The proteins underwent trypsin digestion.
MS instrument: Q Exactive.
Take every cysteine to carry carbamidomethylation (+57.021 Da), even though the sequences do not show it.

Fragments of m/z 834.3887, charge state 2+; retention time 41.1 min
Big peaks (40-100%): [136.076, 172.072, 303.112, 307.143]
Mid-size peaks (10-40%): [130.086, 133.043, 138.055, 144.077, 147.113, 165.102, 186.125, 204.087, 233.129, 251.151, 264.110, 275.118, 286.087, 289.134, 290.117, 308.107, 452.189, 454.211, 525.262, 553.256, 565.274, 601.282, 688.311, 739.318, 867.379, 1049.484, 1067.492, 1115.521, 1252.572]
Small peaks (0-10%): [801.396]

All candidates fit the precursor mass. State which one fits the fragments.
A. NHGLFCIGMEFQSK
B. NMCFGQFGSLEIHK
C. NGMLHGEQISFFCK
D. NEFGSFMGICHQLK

Answer: C (NGMLHGEQISFFCK).

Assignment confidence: firm
Peaks accounted for:
- 147.113: y1
- 307.143: y2
- 454.211: y3
- 601.282: y4
- 688.311: y5
- 801.396: y6
- 1115.521: y9
- 1252.572: y10
- 172.072: b2
- 303.112: b3
- 553.256: b5
- 739.318: b7
- 867.379: b8
- 1067.492: b10
- 130.086: y1-NH3
- 289.134: y2-H2O
- 290.117: y2-NH3
- 286.087: b3-NH3
- 1049.484: b10-H2O
- 144.077: a2
- 275.118: a3
- 525.262: a5
- 251.151: LH internal
- 308.107: FC internal
- 452.189: HGEQ internal
- 133.043: C(cam) immonium